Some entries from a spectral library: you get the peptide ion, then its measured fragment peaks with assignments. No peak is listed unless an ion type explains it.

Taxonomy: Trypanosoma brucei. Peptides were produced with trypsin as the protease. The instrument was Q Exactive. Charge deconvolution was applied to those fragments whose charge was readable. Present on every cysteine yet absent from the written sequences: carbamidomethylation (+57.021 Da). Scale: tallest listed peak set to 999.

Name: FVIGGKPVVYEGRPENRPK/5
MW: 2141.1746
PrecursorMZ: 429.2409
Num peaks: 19
112.0873 36 immonium R-NH3
120.0811 999 immonium F
129.1025 589 y1-H2O
130.0865 78 y1-NH3
136.0759 213 immonium Y
147.1129 82 y1
219.1493 253 a2
247.1447 46 b2
296.1959 52 PVV internal
399.2359 42 b4-H2O
514.3097 40 y4
740.4052 75 y6
953.5306 128 y8
1082.5697 104 y9
1245.6353 192 y10
1344.7026 165 y11
1443.7770 104 y12
1523.8007 103 y13-NH3
1540.8239 542 y13
Est. probability: 99%